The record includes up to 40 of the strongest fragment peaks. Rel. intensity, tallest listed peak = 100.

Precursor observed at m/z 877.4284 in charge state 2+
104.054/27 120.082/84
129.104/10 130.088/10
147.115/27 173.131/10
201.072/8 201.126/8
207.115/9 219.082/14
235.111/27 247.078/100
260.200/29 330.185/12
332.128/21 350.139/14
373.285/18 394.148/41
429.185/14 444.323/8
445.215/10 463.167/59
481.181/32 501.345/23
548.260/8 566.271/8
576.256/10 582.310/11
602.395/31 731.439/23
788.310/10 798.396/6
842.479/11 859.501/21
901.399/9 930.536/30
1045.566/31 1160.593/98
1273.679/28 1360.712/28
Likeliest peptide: MDFSIDDAQETGAIIK (confidence 99%)
PTMs: none
Calculated mass: 1752.8240 Da
Error: +10.4 ppm
Matched intensity: 90%
Cleavages seen: 14 of 15
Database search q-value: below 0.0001
Fragment ions: immonium M 104.054; immonium F 120.082; y1-H2O 129.104; y1-NH3 130.088; y1 147.115; SI-CO internal 173.131; SI internal 201.126; FS-CO internal 207.115; a2 219.082; FS internal 235.111; b2 247.078; y2 260.200; DFS-H2O internal 332.128; DFS internal 350.139; y3 373.285; b3 394.148; y4 444.323; b4-H2O 463.167; b4 481.181; y5 501.345; b5-H2O 576.256; y6 602.395; y7 731.439; y8-NH3 842.479; y8 859.501; y9 930.536; y10 1045.566; y11 1160.593; y12 1273.679; y13 1360.712

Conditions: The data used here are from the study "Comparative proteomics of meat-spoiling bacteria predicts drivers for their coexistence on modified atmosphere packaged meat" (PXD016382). Conditions of this sample: material: bacterial cells; medium: meat simulation medium; time: exponential growth phase. For digestion, trypsin was used. The fragmentation method was HCD, and the measurements were made on Q Exactive HF-X.